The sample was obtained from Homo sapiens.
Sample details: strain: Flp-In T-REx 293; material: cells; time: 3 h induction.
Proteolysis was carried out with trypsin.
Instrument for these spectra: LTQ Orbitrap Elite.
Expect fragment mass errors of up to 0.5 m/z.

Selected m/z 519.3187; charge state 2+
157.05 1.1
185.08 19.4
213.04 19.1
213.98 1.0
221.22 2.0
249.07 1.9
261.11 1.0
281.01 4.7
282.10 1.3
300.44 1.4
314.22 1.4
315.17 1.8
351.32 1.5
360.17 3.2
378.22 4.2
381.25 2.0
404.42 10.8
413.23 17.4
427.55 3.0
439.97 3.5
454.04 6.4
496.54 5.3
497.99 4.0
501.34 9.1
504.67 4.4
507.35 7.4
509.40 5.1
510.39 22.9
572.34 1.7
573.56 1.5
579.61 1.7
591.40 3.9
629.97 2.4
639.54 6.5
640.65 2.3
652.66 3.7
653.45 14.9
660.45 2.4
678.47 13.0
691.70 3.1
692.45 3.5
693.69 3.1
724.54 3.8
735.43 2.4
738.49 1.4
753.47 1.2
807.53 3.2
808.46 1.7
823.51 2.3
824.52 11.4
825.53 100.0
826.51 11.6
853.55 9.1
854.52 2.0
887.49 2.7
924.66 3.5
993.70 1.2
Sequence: LVFSNVNLK[+4.0251] - almost certain, 99%
Modified residues: a SILAC label on K9; Chemical formula: C48H76[2H]4N12O13; Error: +0.9 ppm; Explained intensity: 61%; Bond coverage: 6 of 8; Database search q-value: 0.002; Source protein: DNA damage-binding protein 1 (DDB1, Q16531); Residues: 666-674; Residues whose order the peaks leave open: N5-V6, N7-L8
Annotated peaks: a(2) (185.08), b(2) (213.04), b(3) (360.17), y(3) (378.22), y(7)-H2O^2+ (404.42), y(7)^2+ (413.23), prec-H2O^2+ (510.39), y(5) (591.40), y(6) (678.47), y(7)-H2O (807.53), y(7) (825.53), y(7) M+1 (826.51), b(8) (887.49), y(8) (924.66)